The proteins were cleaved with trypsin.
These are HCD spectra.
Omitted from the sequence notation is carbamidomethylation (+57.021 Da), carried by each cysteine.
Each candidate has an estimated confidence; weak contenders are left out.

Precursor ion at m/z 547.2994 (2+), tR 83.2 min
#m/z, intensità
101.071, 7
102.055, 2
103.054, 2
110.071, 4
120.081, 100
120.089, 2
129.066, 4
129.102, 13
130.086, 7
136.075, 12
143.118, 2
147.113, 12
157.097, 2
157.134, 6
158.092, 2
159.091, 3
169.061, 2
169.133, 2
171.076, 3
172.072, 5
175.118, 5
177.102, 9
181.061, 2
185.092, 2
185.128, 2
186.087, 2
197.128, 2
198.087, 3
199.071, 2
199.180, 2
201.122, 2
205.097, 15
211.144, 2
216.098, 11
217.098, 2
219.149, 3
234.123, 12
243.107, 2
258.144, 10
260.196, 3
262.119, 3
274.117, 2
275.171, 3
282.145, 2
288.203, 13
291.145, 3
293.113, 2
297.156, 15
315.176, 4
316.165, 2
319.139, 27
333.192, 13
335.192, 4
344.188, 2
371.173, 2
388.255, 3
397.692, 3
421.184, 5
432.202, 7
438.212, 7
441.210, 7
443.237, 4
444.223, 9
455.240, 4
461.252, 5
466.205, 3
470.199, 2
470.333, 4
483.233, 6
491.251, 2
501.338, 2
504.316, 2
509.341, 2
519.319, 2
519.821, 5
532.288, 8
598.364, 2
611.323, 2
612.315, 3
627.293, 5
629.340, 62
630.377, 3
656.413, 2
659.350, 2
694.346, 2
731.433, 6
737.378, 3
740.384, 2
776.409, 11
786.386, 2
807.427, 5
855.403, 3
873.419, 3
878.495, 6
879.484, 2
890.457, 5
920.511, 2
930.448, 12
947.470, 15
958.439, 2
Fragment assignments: 147.113 y1 +K | 275.171 y2 +Q | 388.255 y3 +L | 501.338 y4 +L | 630.377 y5 +E | 731.433 y6 +T | 878.495 y7 +F | 216.098 b2 +TN | 947.470 b8 | 129.102 y1-H2O | 130.086 y1-NH3 | 258.144 y2-NH3 | 198.087 b2-H2O | 199.071 b2-NH3 | 930.448 b8-NH3 | 491.251 internal FTEL | 101.071 Q immonium | 102.055 E immonium | 120.081 F immonium
Ranked matches:
1. TNFTELLQK: 99%
Modifications: none
Calculated monoisotopic mass: 1092.5815 Da
Error: +2.5 ppm
Explained intensity: 35%
Cleavages seen: 7 of 8
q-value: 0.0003
Precursor neutral mass: 1092.584 Da
Order not shown by the fragments: T1-N2